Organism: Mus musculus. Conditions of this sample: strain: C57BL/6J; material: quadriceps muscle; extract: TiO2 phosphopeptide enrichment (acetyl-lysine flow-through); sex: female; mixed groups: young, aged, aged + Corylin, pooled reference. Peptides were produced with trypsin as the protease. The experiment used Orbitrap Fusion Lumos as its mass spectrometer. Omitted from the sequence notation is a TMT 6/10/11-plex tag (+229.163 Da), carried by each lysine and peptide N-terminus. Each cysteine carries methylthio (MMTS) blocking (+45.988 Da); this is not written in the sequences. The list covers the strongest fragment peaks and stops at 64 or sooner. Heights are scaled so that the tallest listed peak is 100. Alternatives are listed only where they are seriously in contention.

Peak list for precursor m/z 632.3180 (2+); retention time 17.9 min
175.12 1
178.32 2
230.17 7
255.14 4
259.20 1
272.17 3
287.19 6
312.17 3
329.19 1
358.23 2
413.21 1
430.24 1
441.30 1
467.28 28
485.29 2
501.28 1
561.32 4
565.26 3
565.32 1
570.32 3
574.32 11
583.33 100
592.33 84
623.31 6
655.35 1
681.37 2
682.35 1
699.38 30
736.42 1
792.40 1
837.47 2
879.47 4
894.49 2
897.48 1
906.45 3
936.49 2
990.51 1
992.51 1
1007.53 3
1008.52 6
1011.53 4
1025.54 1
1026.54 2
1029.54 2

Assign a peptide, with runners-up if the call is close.
GPT[Phospho]PTATGPR
ID confidence: 99%

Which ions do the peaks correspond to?
175.12 -> y1, 272.17 -> y2, 329.19 -> y3, 430.24 -> y4, 501.28 -> y5, 699.38 -> y7, 287.19 -> b1, 565.26 -> b3, 255.14 -> y2-17, 312.17 -> y3-17, 413.21 -> y4-17, 681.37 -> y7-18, 682.35 -> y7-17, 879.47 -> y9-98, 467.28 -> b3-98, 736.42 -> b6-98, 837.47 -> b7-98, 894.49 -> b8-98, 259.20 -> a1, 583.33 -> prec-98^2+, 623.31 -> prec-18^2+, 230.17 -> whole tag

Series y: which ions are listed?
y1, y2, y3, y4, y5 and y7.

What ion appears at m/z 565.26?
Assignment for m/z 565.26: b3, i.e. the first 3 residues (GPT), charge 1+.

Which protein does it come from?
MAP7 domain-containing protein 1 (Map7d1, A2AJI0), residues 97 to 106.